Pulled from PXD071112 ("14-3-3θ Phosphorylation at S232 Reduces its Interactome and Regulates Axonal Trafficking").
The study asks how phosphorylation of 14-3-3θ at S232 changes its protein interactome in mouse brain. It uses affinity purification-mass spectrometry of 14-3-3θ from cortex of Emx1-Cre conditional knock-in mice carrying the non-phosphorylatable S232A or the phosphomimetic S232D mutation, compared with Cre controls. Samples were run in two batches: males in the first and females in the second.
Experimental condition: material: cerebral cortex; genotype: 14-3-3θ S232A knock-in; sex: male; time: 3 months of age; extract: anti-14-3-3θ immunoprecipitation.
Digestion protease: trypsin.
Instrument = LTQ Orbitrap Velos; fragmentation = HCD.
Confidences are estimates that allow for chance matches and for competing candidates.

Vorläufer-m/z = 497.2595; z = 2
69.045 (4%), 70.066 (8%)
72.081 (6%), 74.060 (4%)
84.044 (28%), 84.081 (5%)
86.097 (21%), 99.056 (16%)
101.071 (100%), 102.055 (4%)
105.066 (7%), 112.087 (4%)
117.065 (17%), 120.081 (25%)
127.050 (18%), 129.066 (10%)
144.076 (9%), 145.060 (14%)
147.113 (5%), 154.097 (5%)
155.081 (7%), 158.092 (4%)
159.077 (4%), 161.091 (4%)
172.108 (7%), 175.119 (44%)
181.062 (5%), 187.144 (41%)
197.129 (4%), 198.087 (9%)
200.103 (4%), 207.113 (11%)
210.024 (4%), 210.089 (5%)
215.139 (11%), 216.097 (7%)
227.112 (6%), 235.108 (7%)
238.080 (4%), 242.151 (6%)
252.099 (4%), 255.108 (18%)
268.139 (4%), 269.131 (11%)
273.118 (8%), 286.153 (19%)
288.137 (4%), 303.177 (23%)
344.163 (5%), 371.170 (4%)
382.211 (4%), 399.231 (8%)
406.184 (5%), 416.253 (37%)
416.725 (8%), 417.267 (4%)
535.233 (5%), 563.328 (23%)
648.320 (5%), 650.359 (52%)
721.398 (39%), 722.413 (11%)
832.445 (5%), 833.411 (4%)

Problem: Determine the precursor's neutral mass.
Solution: That works out to 992.504 Da: (m/z − 1.00728) × 2.

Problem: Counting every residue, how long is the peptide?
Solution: The peptide has 9 residues.

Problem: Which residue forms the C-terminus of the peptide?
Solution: R, arginine.

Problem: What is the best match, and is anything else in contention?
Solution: GSQASFLQR, very strong, 99%

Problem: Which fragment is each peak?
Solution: 175.119 y(1) | 303.177 y(2) | 563.328 y(4) | 650.359 y(5) | 721.398 y(6) | 145.060 b(2) | 273.118 b(3) | 158.092 y(1)-17 | 286.153 y(2)-17 | 399.231 y(3)-17 | 127.050 b(2)-18 | 255.108 b(3)-18 | 117.065 a(2) | 159.077 int. AS | 172.108 int. QA-28 | 198.087 int. SQ-18 | 200.103 int. QA | 207.113 int. SF-28 | 216.097 int. SQ | 235.108 int. SF | 242.151 int. LQ | 84.044 immonium Q-17 | 86.097 immonium L/I | 101.071 immonium Q | 112.087 immonium R-17 | 120.081 immonium F

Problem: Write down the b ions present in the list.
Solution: b2 and b3.

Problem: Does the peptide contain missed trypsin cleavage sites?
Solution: No site was missed.

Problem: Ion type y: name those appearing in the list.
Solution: y1, y2, y4, y5 and y6.

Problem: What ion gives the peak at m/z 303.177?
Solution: Peak at m/z 303.177, assigned y(2): the last 2 residues (QR), charge 1+.